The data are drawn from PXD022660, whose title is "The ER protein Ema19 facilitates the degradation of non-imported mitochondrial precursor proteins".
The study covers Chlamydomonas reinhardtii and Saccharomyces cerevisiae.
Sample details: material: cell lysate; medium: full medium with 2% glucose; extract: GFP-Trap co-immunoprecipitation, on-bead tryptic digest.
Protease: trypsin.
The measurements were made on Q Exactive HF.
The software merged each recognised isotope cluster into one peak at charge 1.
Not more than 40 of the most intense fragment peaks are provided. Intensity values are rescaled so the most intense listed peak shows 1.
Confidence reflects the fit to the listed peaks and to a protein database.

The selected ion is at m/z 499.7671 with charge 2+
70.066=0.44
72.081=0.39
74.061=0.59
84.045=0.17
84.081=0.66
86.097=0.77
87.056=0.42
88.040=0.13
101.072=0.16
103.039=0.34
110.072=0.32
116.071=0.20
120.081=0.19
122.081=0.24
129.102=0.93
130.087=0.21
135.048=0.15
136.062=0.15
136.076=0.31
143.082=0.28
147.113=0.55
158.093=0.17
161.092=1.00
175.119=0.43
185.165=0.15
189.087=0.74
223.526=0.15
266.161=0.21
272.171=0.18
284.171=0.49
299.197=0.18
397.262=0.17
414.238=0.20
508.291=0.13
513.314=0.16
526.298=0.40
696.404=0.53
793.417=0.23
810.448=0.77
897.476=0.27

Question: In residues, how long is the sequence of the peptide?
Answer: Length: 9 residues.

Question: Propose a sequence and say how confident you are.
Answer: TSNGIELHK (confidence 99%)

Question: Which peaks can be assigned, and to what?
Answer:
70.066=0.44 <?>
72.081=0.39 <?>
74.061=0.59 <a1>
84.045=0.17 <imm(E-H2O)>
84.081=0.66 <imm(K-NH3)>
86.097=0.77 <imm(L/I)>
87.056=0.42 <imm(N)>
88.040=0.13 <?>
101.072=0.16 <?>
103.039=0.34 <?>
110.072=0.32 <imm(H)>
116.071=0.20 <?>
120.081=0.19 <?>
122.081=0.24 <?>
129.102=0.93 <y1-H2O>
130.087=0.21 <y1-NH3>
135.048=0.15 <?>
136.062=0.15 <?>
136.076=0.31 <?>
143.082=0.28 <?>
147.113=0.55 <y1>
158.093=0.17 <?>
161.092=1.00 <a2>
175.119=0.43 <?>
185.165=0.15 <?>
189.087=0.74 <b2>
223.526=0.15 <?>
266.161=0.21 <y2-H2O>
272.171=0.18 <?>
284.171=0.49 <y2>
299.197=0.18 <?>
397.262=0.17 <?>
414.238=0.20 <?>
508.291=0.13 <y4-H2O>
513.314=0.16 <?>
526.298=0.40 <y4>
696.404=0.53 <y6>
793.417=0.23 <y7-NH3>
810.448=0.77 <y7>
897.476=0.27 <y8>

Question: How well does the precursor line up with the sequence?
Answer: Theory gives m/z 499.7669; the error is then +0.4 ppm.